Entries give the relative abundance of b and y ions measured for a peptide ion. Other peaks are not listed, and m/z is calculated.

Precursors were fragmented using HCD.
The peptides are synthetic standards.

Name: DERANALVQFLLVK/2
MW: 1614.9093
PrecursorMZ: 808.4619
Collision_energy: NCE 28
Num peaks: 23
147.1128 130 y_1
245.0768 20 b_2
246.1812 130 y_2
359.2653 60 y_3
435.2274 30 b_8²⁺
472.3493 30 y_4
499.2567 140 b_9²⁺
572.7909 340 b_10²⁺
586.2579 20 b_5
619.4178 30 y_5
629.3329 200 b_11²⁺
657.2951 10 b_6
685.8750 110 b_12²⁺
735.4092 40 b_13²⁺
747.4763 30 y_6
750.9485 999 y_13²⁺
770.3792 40 b_7
869.4476 60 b_8
997.5061 100 b_9
1144.5746 50 b_10
1257.6586 70 b_11
1370.7427 50 b_12
1469.8110 20 b_13

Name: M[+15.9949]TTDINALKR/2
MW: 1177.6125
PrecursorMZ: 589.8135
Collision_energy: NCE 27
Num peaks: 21
175.1190 290 y_1
249.0903 639 b_2
303.2139 140 y_2
350.1380 90 b_3
357.7347 60 y_6²⁺
415.2481 50 y_7²⁺
416.2980 150 y_3
465.1650 300 b_4
465.7720 330 y_8²⁺
487.3351 170 y_4
516.2958 100 y_9²⁺
578.2490 90 b_5
601.3780 639 y_5
692.2920 30 b_6
714.4621 529 y_6
763.3291 60 b_7
829.4890 599 y_7
876.4131 20 b_8
930.5367 999 y_8
1004.5081 10 b_9
1031.5844 190 y_9

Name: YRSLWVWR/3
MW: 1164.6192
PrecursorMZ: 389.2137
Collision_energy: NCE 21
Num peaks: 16
175.1190 100 y_1
181.1028 20 y_2²⁺
230.6370 120 y_3²⁺
320.1717 40 b_2
323.6766 70 y_4²⁺
353.6872 290 b_5²⁺
361.1983 979 y_2
380.2187 10 y_5²⁺
403.2214 20 b_6²⁺
407.2037 120 b_3
460.2667 999 y_3
501.7852 20 y_7²⁺
520.2878 719 b_4
646.3460 220 y_4
706.3671 490 b_5
805.4355 20 b_6

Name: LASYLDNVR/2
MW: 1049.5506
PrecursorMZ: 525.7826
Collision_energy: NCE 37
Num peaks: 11
175.1190 430 y_1
185.1284 460 b_2
272.1605 110 b_3
274.1874 90 y_2
388.2303 460 y_3
390.2060 40 y_6²⁺
503.2572 450 y_4
616.3413 729 y_5
779.4046 350 y_6
866.4366 999 y_7
937.4738 390 y_8

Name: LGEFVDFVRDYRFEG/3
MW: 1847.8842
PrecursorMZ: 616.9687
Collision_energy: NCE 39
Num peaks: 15
171.1128 410 b_2
205.0819 20 y_2
300.1554 120 b_3
352.1503 40 y_3
471.7250 50 y_7²⁺
508.2514 60 y_4
521.2593 50 y_8²⁺
594.7935 859 y_9²⁺
652.3069 280 y_10²⁺
671.3148 939 y_5
701.8411 320 y_11²⁺
775.3754 490 y_12²⁺
786.3417 130 y_6
839.8966 250 y_13²⁺
868.4073 999 y_14²⁺

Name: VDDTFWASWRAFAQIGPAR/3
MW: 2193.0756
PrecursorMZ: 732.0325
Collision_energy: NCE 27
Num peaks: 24
175.1190 20 y_1
215.1026 140 b_2
330.1296 80 b_3
343.2088 20 y_3
400.2303 90 y_4
431.1772 110 b_4
513.3143 60 y_5
543.8120 40 y_10²⁺
578.2457 50 b_5
636.8516 70 y_11²⁺
641.3729 40 y_6
680.3677 290 y_12²⁺
712.4100 50 y_7
715.8862 559 y_13²⁺
764.3250 30 b_6
808.9258 999 y_14²⁺
835.3621 10 b_7
859.4785 20 y_8
882.4601 470 y_15²⁺
930.5156 40 y_9
932.9839 200 y_16²⁺
990.4974 480 y_17²⁺
1048.0109 420 y_18²⁺
1335.6117 20 b_11

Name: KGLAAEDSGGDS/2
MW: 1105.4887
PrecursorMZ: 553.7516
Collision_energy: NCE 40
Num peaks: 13
106.0499 999 y_1
186.1237 100 b_2
221.0768 629 y_2
299.2078 290 b_3
335.1198 90 y_4
370.2449 639 b_4
441.2820 689 b_5
570.3246 450 b_6
685.3515 569 b_7
772.3835 290 b_8
829.4050 210 b_9
886.4265 430 b_10
1001.4534 509 b_11

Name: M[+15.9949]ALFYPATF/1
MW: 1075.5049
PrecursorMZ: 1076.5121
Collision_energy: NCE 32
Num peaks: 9
166.0863 40 y_1
219.0798 450 b_2
267.1339 230 y_2
332.1638 999 b_3
338.1711 40 y_3
435.2238 529 y_4
479.2323 360 b_4
598.2871 240 y_5
642.2956 70 b_5

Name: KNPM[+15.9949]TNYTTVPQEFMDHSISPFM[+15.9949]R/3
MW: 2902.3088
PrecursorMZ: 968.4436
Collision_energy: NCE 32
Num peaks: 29
175.1190 160 y_1
243.1452 130 b_2
487.2333 50 b_4
495.7449 120 y_8²⁺
566.2755 170 y_4
618.7786 50 y_10²⁺
653.3076 240 y_5
692.3129 110 y_11²⁺
756.8341 50 y_12²⁺
766.3916 150 y_6
853.4236 250 y_7
865.3873 50 b_7
869.3898 999 y_14²⁺
918.9240 60 y_15²⁺
966.4349 40 b_8
969.4479 50 y_16²⁺
990.4825 150 y_8
1019.9717 180 y_17²⁺
1067.4827 180 b_9
1069.4695 80 b_18²⁺
1101.5034 60 y_18²⁺
1105.5095 90 y_9
1166.5510 250 b_10
1209.0487 70 y_20²⁺
1236.5500 40 y_10
1331.0928 70 y_22²⁺
1383.6184 70 y_11
1512.6610 40 y_12
1737.7723 190 y_14

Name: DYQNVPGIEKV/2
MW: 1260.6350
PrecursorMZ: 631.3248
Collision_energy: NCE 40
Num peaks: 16
118.0863 30 y_1
246.1812 370 y_2
279.0975 290 b_2
321.6947 50 y_6²⁺
371.2289 20 y_7²⁺
375.2238 220 y_3
407.1561 190 b_3
488.3079 30 y_4
521.1990 120 b_4
545.3293 110 y_5
572.7853 50 b_10²⁺
620.2675 60 b_5
642.3821 999 y_6
741.4505 100 y_7
855.4935 60 y_8
983.5520 20 y_9

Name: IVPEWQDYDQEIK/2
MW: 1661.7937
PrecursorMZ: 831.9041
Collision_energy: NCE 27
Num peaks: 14
147.1128 20 y_1
213.1598 40 b_2
260.1969 30 y_2
517.2980 30 y_4
612.7802 30 y_9²⁺
632.3250 20 y_5
725.8279 999 y_11²⁺
775.3621 30 y_12²⁺
795.3883 40 y_6
910.4153 70 y_7
1038.4739 50 y_8
1224.5531 110 y_9
1353.5957 20 y_10
1450.6486 100 y_11

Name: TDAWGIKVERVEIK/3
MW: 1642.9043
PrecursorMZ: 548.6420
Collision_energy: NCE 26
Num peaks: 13
147.1128 114 y_1
217.0819 545 b_2
260.1969 318 y_2
288.1190 227 b_3
474.1983 45 b_4
500.8111 68 y_8²⁺
557.3531 68 y_9²⁺
585.8639 772 y_10²⁺
678.9036 681 y_11²⁺
692.8646 431 b_12²⁺
714.4221 999 y_12²⁺
749.4066 114 b_13²⁺
771.9355 272 y_13²⁺